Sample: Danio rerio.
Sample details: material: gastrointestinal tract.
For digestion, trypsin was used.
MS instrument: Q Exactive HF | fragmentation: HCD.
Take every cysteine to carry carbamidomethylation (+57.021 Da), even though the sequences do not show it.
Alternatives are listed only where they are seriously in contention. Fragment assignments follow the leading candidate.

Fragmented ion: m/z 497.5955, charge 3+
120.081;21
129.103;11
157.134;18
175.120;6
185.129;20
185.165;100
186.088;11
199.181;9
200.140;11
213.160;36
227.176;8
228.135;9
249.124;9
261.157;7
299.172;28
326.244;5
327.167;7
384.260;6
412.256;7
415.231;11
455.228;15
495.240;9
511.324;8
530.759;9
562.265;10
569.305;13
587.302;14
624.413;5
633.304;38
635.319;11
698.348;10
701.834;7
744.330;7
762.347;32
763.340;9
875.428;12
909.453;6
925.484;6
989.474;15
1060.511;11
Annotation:
- 120.081: imm F
- 129.103: y1-H2O
- 569.305: b6
Leading candidate: PGLPGFQGAPGNPGPK
Assignment confidence: uncertain, 45%
Other possibilities: ILAAVPYEWNGTR with an M+1 precursor - outside chance, 10%; anything else - uncertain, 45%